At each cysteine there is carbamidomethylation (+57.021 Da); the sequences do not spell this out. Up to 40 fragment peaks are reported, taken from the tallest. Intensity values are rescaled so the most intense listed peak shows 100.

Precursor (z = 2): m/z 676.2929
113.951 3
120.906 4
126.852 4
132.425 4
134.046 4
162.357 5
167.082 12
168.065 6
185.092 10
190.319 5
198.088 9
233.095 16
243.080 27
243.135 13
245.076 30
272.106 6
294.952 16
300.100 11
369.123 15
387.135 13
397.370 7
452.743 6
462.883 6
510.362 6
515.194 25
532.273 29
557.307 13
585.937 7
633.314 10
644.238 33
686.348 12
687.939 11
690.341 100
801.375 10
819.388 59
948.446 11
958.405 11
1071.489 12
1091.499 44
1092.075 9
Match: EMGSQEGTRLED
Match probability: 99%
PTMs: none
Precursor mass error: -0.7 ppm
Explained intensity: 71%
Cleavages seen: 6 of 11
Source protein: Telomerase-binding protein EST1A (SMG6, Q86US8)
Residues: 1166-1177
Protein's organism: Homo sapiens
Residues the ladder does not order: E1-M2, G3-Q5, R9-E11
Peak identities:
* 134.046 = y1
* 233.095 = a2
* 243.080 = b2-H2O
* 243.135 = int(LE)
* 245.076 = y2-H2O
* 300.100 = b3-H2O
* 387.135 = b4-H2O
* 515.194 = b5-H2O
* 532.273 = y4
* 633.314 = y5
* 644.238 = b6-H2O
* 690.341 = y6
* 801.375 = y7-H2O
* 819.388 = y7
* 958.405 = b9-H2O
* 1071.489 = b10-H2O
* 1091.499 = y10

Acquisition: The origin of the sample is Homo sapiens. Ions fragmented via HCD.